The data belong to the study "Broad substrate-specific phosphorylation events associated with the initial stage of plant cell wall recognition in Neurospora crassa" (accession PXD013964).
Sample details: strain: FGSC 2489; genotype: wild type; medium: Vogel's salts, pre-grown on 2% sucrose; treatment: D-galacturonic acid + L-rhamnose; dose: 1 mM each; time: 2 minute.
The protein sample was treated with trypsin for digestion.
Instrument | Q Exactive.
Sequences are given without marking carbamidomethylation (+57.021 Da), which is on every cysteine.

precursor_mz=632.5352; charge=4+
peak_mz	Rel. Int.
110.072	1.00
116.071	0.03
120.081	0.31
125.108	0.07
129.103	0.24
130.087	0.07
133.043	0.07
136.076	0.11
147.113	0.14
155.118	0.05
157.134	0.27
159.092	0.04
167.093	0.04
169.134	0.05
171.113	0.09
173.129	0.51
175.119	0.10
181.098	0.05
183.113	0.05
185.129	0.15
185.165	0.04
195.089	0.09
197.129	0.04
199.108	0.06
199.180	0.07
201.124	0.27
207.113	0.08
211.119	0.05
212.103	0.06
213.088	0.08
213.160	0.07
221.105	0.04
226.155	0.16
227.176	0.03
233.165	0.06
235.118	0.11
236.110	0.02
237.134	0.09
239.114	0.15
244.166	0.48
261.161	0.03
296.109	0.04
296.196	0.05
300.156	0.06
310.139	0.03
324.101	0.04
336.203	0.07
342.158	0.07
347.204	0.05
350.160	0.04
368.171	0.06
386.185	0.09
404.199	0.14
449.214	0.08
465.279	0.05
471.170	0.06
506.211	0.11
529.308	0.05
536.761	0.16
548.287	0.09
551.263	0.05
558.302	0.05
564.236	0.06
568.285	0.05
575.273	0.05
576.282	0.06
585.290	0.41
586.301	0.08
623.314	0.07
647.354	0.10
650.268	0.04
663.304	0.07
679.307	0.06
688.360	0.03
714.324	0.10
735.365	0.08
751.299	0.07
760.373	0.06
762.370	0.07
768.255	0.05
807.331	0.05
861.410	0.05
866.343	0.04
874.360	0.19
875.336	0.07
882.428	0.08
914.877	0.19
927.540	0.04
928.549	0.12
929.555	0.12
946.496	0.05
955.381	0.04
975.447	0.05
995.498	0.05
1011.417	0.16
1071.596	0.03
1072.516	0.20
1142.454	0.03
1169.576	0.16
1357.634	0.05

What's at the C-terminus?
Lysine, i.e. K.

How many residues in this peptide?
21 amino acid residues.

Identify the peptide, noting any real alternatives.
LSIFTHPTESGNTMHCYFCPK, almost certain

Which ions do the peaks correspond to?
147.113 is y1 | 244.166 is y2 | 404.199 is y3 | 551.263 is y4 | 714.324 is y5 | 874.360 is y6 | 1011.417 is y7 | 506.211 is y7++ | 1142.454 is y8 | 751.299 is y12++ | 866.343 is y14++ | 914.877 is y15++ | 201.124 is b2 | 129.103 is y1-H2O | 130.087 is y1-NH3 | 226.155 is y2-H2O | 386.185 is y3-H2O | 183.113 is b2-H2O | 296.196 is b3-H2O | 173.129 is a2 | 171.113 is int. PT-CO | 181.098 is int. PT-H2O | 199.108 is int. PT | 211.119 is int. TH-CO | 221.105 is int. TH-H2O | 233.165 is int. IF-CO | 235.118 is int. HP | 239.114 is int. TH | 261.161 is int. IF | 324.101 is int. CY | 471.170 is int. CYF | 110.072 is imm(H) | 120.081 is imm(F) | 133.043 is imm(C(cam)) | 136.076 is imm(Y)

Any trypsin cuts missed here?
Missed cleavages: none.

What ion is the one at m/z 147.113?
m/z 147.113: y1, the last residue (K), charge 1+.